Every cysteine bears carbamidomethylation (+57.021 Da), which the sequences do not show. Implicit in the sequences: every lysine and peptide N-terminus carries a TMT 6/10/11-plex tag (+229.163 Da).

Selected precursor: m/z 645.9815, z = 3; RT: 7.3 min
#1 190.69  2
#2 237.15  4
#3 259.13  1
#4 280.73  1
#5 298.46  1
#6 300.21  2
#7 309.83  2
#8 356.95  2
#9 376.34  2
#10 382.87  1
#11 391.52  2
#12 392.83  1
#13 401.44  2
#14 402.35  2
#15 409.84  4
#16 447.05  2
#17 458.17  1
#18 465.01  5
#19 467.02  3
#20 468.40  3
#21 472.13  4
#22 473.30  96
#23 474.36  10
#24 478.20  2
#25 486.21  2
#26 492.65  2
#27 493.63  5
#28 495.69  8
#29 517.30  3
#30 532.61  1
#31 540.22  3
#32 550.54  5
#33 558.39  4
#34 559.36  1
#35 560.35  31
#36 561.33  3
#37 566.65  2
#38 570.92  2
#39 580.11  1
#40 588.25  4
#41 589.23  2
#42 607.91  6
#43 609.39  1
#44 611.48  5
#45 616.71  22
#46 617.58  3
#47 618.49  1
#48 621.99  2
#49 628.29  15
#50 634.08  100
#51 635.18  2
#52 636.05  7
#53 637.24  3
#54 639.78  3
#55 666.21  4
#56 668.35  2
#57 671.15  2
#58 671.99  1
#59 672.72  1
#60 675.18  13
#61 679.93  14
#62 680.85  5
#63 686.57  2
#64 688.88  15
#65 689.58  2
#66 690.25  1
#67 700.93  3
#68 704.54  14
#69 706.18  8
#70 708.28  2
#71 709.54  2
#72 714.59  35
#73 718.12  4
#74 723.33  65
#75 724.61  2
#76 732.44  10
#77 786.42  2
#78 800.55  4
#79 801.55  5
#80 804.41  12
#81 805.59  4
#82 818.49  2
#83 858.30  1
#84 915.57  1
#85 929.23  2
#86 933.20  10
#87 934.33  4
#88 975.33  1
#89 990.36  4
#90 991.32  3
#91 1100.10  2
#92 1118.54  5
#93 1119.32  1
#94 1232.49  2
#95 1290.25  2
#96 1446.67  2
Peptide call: GDDASEEGQNGSSPK [99%]
PTMs: only the fixed ones
Chemical formula: C72[13C]8H128N20[15N]2O33
Theoretical neutral mass: 1934.9223 Da
Explained intensity: 55%
Cleavages seen: 10 of 14
Source protein: Alpha-adducin (Add1, Q9QYC0)
Species: Mus musculus
Order taken from the database: G1-D3, S5-E6, G11-S12
Peaks accounted for:
y1	376.34
y2	473.30
y2^2+	237.15
y3	560.35
y5	704.54
y6	818.49
y6^2+	409.84
b3	517.30
b4	588.25
b6	804.41
b7	933.20
b8	990.36
b8^2+	495.69
b9	1118.54
b10	1232.49
b10^2+	616.71
b12^2+	688.88
b13^2+	732.44
y6-18	800.55
b10-18^2+	607.91
b12-18^2+	679.93
b13-18^2+	723.33
b5 or y11^2+	675.18
y2 isotope	474.36
y3 isotope	561.33
b4 isotope	589.23
b6 isotope	805.59
b7 isotope	934.33
b8 isotope	991.32

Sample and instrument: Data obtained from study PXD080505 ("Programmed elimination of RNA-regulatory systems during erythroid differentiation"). The study's record names Homo sapiens and Mus musculus. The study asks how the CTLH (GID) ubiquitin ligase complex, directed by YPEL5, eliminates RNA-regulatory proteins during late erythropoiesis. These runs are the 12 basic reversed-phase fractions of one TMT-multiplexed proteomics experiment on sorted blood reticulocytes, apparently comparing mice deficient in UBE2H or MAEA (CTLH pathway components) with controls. Protein cleavage by trypsin. Precursor fragmentation: CID. Fragment masses are of low resolution, good to about 0.5 m/z.